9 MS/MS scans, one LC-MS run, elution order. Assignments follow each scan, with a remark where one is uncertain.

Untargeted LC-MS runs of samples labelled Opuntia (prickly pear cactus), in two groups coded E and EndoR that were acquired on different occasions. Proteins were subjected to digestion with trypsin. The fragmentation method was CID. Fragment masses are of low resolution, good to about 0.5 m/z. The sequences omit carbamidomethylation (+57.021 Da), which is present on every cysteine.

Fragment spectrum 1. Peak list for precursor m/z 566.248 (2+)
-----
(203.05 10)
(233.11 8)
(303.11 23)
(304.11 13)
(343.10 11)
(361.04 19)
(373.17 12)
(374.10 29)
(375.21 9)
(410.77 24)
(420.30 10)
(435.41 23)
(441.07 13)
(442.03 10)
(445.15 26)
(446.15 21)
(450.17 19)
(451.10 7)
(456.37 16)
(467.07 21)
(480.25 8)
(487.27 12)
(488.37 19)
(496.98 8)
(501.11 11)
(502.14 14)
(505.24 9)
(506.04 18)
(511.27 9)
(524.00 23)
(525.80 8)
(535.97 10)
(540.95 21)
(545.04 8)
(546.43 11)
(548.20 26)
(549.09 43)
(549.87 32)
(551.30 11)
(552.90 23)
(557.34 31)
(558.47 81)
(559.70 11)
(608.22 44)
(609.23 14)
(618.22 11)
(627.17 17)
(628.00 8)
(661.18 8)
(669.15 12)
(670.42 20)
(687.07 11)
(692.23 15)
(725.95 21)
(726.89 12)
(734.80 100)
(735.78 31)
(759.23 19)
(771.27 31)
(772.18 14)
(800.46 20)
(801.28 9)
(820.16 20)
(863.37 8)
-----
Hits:
1. CAQ[+0.9840]YYAAGAR (0.85)
Elemental formula: C48H70N14O16S; Matched intensity: 26%; Measured neutral mass: 1130.481 Da
Matched peaks: y6 at 608.22 | y7 at 771.27 | precursor-H2O 2+ at 557.34 | y4 at 374.10 | y5 at 445.15 | y3 at 303.11 | b4 at 524.00 | b3 at 361.04 | b4-H2O at 506.04 | y7 iso1 at 772.18 | y6 iso1 at 609.23 | b5-H2O at 669.15 | b3-H2O at 343.10 | b5 at 687.07 | y4 iso1 at 375.21

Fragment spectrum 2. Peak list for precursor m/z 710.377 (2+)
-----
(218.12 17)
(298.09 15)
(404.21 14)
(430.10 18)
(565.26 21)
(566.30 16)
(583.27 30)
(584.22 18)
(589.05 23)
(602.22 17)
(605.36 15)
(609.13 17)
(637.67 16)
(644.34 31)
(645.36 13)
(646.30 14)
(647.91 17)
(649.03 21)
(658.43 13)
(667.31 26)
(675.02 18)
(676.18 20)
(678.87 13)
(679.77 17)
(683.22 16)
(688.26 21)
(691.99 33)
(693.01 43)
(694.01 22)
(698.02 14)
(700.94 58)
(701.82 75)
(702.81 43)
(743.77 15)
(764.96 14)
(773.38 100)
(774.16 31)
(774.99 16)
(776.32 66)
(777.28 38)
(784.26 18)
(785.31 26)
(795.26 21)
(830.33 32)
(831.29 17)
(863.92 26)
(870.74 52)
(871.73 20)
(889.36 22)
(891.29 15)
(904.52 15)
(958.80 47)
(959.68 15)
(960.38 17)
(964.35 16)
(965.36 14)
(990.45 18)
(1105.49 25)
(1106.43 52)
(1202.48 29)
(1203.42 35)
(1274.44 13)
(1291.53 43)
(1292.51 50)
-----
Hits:
1. KWDTISTAIAN[+0.9840]AK (0.90)
Elemental formula: C63H102N16O21; Matched intensity: 25%; Measured neutral mass: 1418.739 Da
Matched peaks: y8 at 776.32 | precursor-H2O 2+ at 700.94 | y12 at 1291.53 | y8 iso1 at 777.28 | b5 at 644.34 | b11 at 1202.48 | y11 at 1105.49 | y9 at 889.36 | b3 at 430.10 | y10 at 990.45 | y2 at 218.12 | b2-NH3 at 298.09 | y12 2+ at 646.30 | y4 at 404.21 | b5 iso1 at 645.36

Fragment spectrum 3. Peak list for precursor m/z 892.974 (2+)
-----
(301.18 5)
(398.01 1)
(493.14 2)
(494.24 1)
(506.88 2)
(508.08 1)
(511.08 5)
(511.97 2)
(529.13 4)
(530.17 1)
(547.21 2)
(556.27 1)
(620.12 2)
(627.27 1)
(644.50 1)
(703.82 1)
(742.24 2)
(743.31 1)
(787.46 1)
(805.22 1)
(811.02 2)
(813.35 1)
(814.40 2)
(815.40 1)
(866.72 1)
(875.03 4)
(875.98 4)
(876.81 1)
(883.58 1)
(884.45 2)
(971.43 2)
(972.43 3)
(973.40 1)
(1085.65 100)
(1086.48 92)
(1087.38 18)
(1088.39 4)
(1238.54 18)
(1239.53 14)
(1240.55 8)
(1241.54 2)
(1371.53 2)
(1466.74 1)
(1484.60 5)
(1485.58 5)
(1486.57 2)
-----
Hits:
1. STASSIPGLSAAN[+0.9840]AAALPGK (0.90)
Elemental formula: C76H129N21O28; Matched intensity: 20%; Measured neutral mass: 1783.933 Da
Matched peaks: y14 at 1238.54 | y14 iso1 at 1239.53 | b17 iso1 at 1485.58 | b17 at 1484.60 | y3 at 301.18 | b6-H2O at 529.13 | b11 at 972.43 | b9 at 814.40 | b6 at 547.21 | y11 at 971.43 | b6-H2O iso1 at 530.17 | y9 at 813.35 | y6 at 556.27 | b9 iso1 at 815.40 | b11 iso1 at 973.40

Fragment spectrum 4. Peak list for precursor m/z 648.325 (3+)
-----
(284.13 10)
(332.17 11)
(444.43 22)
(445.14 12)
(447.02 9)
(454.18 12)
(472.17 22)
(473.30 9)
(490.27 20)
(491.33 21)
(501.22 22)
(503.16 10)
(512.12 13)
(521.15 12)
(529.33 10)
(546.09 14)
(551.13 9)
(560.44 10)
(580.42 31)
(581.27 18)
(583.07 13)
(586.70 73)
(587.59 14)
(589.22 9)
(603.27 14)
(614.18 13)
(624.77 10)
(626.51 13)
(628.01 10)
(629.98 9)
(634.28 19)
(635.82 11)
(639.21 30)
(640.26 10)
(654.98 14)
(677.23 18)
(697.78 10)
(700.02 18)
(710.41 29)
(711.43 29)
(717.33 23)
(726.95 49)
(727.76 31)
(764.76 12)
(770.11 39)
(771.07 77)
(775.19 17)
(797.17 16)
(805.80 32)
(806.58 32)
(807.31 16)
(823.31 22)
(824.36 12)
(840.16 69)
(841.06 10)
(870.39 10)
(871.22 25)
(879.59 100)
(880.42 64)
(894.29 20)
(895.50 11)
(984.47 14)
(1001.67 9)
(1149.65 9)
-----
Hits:
1. AIFASGSPFDPVEYEGKK picked at isotope +1 (0.90)
Elemental formula: C90H132N20O28; Matched intensity: 30%; Measured neutral mass: 1941.953 Da (M+1 peak)
Matched peaks: y16 2+ at 879.59 | y16 3+ or b12-H2O 2+ at 586.70 | y13 2+ at 726.95 | y14 2+ at 770.11 | y15 2+ or b15 2+ at 805.80 | b5-H2O at 472.17 | b5 at 490.27 | b7 at 634.28 | b11 2+ at 546.09 | y11 2+ at 654.98 | y3 or b3 at 332.17 | b6-H2O at 529.33 | b5-H2O iso1 at 473.30

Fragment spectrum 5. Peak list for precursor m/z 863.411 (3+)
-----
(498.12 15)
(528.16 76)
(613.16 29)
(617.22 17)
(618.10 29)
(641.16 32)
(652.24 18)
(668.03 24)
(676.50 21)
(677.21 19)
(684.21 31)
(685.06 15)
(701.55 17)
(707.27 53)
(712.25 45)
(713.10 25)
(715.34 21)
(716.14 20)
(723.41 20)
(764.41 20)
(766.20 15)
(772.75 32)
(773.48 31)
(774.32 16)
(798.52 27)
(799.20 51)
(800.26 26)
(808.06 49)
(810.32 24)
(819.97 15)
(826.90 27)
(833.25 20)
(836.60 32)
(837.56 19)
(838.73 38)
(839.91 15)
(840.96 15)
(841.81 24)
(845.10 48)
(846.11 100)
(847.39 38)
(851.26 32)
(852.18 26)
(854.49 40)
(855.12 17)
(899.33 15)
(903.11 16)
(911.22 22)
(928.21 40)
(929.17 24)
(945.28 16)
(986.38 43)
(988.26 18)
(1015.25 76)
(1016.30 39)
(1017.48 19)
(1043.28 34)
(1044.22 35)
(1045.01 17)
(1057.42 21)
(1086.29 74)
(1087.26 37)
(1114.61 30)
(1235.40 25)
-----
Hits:
1. FITPSAPNYDEPLVNYNQDAYR picked at isotope +1 (0.75)
Measured neutral mass: 2587.211 Da (M+1 peak)
Matched peaks: y13 2+ at 799.20 | y16 2+ at 986.38 | y8 at 1043.28 | b14 2+ at 772.75 | b11 at 1235.40 | b8-H2O at 810.32 | b13 2+ at 723.41 | y11 2+ at 677.21 | y5 at 652.24 | b6 at 617.22 | y6 at 766.20

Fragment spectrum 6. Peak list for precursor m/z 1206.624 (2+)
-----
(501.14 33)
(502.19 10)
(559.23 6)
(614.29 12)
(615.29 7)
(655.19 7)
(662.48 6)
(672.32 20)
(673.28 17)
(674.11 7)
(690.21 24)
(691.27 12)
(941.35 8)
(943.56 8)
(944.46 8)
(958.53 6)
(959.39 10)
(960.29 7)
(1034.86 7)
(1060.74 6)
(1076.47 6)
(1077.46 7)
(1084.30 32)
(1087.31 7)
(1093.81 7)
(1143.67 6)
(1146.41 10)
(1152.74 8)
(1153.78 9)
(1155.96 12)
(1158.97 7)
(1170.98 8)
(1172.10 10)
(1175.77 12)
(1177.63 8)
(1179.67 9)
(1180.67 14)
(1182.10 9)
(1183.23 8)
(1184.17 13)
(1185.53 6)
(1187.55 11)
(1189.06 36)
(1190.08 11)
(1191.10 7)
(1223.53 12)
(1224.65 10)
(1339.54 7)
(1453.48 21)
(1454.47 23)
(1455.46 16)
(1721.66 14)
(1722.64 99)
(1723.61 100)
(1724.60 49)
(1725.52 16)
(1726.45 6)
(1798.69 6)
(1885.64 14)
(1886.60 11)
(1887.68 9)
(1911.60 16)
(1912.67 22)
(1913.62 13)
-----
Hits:
1. LLTQAYPTAN[+0.9840]DFGYEILPSAVK (0.25)
Measured neutral mass: 2411.233 Da
Matched peaks: y16 iso1 at 1723.61 | y16 at 1722.64 | y5 at 501.14 | y20-H2O 2+ at 1084.30 | b6 at 690.21 | y13 iso1 at 1454.47 | b17 iso1 at 1912.67 | y13 at 1453.48 | b6-H2O at 672.32 | b17 at 1911.60 | y17 at 1885.64 | y11 at 1223.53 | y6 at 614.29 | b6 iso1 at 691.27 | y17 iso1 at 1886.60 | y5 iso1 at 502.19 | b9 at 959.39 | y11 iso1 at 1224.65 | b9-H2O at 941.35 | y17 2+ at 943.56 | b9 iso1 at 960.29 | y10 at 1076.47 | b16 at 1798.69

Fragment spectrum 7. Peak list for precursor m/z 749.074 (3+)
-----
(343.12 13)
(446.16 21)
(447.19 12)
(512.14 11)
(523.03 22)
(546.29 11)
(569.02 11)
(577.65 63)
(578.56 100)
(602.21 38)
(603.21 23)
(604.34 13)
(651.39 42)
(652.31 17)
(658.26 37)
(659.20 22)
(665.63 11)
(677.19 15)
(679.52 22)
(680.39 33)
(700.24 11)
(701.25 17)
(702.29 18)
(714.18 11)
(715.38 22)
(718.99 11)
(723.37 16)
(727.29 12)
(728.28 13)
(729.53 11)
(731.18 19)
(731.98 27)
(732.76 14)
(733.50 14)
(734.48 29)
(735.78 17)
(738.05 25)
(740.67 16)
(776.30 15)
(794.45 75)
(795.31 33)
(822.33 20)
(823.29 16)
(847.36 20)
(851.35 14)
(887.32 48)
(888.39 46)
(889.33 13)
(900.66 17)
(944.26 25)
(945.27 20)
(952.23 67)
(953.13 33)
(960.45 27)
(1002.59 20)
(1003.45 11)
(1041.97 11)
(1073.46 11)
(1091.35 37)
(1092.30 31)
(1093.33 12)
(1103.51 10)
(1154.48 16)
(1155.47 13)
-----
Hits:
1. AAVTPAFSAQFPGLN[+0.9840]GLGVSLAR (0.90)
Elemental formula: C102H161N27O30; Matched intensity: 42%; Measured neutral mass: 2244.200 Da
Matched peaks: y16 2+ at 794.45 | y19 2+ at 952.23 | y12 2+ at 577.65 | y9 at 887.32 | y13 2+ at 651.39 | y6 at 602.21 | b11 at 1091.35 | b7 at 658.26 | b11 iso1 at 1092.30 | y7 or y14 2+ at 715.38 | y4 at 446.16 | b17 2+ at 822.33 | y20 2+ at 1002.59 | y12 at 1154.48 | b18 2+ at 851.35 | b15-H2O 2+ or b8-NH3 at 728.28 | b4 at 343.12 | y12 iso1 at 1155.47 | b8-H2O at 727.29 | b11-H2O at 1073.46 | b11 2+ at 546.29

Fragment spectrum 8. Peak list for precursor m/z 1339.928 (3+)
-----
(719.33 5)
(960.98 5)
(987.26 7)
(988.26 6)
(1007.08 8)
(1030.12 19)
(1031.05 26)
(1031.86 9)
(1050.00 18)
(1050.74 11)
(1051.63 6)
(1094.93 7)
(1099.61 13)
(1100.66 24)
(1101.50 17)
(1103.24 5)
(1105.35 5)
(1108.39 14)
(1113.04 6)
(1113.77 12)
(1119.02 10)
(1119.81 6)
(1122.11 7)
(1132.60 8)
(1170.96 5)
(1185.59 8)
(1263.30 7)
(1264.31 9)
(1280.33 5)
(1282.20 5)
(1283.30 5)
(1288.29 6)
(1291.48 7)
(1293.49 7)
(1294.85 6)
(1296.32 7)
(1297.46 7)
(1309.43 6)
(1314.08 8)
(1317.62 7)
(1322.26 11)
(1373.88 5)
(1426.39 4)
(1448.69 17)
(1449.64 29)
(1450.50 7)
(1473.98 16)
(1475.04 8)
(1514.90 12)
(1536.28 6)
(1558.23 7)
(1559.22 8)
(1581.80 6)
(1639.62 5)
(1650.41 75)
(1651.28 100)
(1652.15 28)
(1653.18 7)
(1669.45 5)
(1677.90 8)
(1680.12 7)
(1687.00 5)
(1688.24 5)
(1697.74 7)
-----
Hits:
1. VLADEVLYSMPMYGSYVSGPCDGVYYLYNYDEAGR picked at isotope +1 (0.85)
Elemental formula: C181H258N40O58S3; Matched intensity: 14%; Measured neutral mass: 4016.762 Da (M+1 peak)
Matched peaks: y9 at 1100.66 | y18 2+ at 1050.00 | y9 iso1 at 1101.50 | y25 2+ at 1448.69 | y19 2+ at 1099.61 | y14 at 1697.74 | b24 2+ at 1296.32

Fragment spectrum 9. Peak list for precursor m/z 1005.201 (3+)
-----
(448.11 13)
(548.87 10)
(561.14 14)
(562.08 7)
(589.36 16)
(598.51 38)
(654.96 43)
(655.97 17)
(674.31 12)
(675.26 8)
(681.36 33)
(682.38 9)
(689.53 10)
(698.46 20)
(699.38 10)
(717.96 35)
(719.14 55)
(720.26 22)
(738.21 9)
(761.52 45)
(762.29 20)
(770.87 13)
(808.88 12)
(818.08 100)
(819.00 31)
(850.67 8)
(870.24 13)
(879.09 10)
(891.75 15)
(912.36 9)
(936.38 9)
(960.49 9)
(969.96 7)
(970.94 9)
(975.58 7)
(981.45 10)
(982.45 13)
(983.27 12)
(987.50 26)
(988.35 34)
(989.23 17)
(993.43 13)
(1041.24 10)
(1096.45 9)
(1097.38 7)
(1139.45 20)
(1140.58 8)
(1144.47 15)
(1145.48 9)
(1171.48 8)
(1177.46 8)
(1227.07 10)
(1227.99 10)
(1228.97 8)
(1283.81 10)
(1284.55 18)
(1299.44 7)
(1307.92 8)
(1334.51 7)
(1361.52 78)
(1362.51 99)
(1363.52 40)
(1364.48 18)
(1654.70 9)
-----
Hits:
1. EPSAGTQAAVALVLSGSLPSPFTISQTDLR (0.60)
Measured neutral mass: 3012.581 Da
Matched peaks: b18-H2O 2+ at 818.08 | y12 at 1361.52 | y6 at 719.14 | b17-H2O 2+ at 761.52 | b14 2+ at 654.96 | b13 2+ at 598.51 | b16-H2O 2+ at 717.96 | y12 2+ at 681.36 | y6 iso1 at 720.26 | b15 2+ at 698.46 | b17 2+ at 770.87 | b15-H2O 2+ at 689.53 | b22 2+ at 1041.24 | b12 at 1096.45 | b10 at 912.36 | y13 2+ at 738.21 | y10 at 1177.46 | b12 iso1 at 1097.38